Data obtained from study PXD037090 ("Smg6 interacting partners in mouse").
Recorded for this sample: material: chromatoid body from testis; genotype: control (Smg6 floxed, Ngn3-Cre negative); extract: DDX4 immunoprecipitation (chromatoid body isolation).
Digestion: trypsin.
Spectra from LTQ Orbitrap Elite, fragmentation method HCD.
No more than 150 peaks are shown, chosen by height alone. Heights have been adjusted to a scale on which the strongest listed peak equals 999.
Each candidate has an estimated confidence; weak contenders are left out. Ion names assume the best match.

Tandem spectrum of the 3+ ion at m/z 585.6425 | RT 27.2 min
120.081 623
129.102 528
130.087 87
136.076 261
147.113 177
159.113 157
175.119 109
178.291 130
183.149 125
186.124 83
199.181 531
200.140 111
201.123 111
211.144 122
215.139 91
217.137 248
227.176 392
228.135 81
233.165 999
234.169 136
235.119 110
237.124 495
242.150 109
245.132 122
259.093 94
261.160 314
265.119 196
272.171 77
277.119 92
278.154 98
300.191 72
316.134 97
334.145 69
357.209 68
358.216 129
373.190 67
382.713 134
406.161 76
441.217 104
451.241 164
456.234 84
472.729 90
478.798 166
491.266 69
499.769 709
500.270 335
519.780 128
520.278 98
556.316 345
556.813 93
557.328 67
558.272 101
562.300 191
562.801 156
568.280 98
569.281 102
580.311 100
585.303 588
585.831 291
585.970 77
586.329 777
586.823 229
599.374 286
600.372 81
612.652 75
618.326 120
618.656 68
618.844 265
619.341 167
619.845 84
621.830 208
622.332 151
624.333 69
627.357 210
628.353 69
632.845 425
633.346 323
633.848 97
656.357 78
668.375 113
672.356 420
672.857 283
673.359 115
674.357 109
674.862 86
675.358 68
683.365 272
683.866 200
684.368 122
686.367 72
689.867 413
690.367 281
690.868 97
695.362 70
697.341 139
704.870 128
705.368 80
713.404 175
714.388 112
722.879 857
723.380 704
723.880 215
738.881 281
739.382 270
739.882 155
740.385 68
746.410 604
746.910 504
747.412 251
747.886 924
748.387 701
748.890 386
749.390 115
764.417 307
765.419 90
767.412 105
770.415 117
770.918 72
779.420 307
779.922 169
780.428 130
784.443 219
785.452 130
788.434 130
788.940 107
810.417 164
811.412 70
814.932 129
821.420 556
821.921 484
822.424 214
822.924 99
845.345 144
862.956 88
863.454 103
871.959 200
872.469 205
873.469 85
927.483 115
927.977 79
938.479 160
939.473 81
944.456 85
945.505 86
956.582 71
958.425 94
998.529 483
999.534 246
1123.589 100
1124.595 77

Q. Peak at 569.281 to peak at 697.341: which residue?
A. It works out to 128.060, which fits glutamine (Q) (residue mass 128.059).

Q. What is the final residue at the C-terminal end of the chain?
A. K = lysine.

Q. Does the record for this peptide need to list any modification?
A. Negative.

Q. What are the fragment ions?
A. 233.17 -> a2, 747.89 -> y12 2+, 748.39 -> y12 2+ iso1, 120.08 -> imm. F, 821.42 -> y13 2+, 129.10 -> y1-H2O, 821.92 -> y13 2+ iso1, 748.89 -> y12 2+ iso2, 261.16 -> b2, 738.88 -> y12-H2O 2+, 683.37 -> y11 2+, 739.38 -> y12-H2O 2+ iso1, 618.84 -> y10 2+, 136.08 -> imm. Y, 822.42 -> y13 2+ iso2, 683.87 -> y11 2+ iso1, 562.30 -> y9 2+, 147.11 -> y1, 619.34 -> y10 2+ iso1, 810.42 -> y6, 938.48 -> y7, 562.80 -> y9 2+ iso1, 739.88 -> y12-H2O 2+ iso2, 697.34 -> y5, 234.17 -> a2 iso1, 684.37 -> y11 2+ iso2, 749.39 -> y12 2+ iso3, 441.22 -> y3, 569.28 -> y4, 1123.59 -> y9, 822.92 -> y13 2+ iso3, 278.15 -> y2, 130.09 -> y1-NH3, 945.51 -> b8, 619.85 -> y10 2+ iso2, 1124.60 -> y9 iso1, 406.16 -> int FEE, 740.39 -> y12-H2O 2+ iso3

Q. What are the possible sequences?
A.
- LFEELGKQIQQYMK 0.99

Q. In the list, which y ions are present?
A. y1, y2, y3, y4, y5, y6, y7, y9, y10, y11, y12 and y13.

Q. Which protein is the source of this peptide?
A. Heat shock 70 kDa protein 4 (Hspa4, Q61316), residues 699 to 712.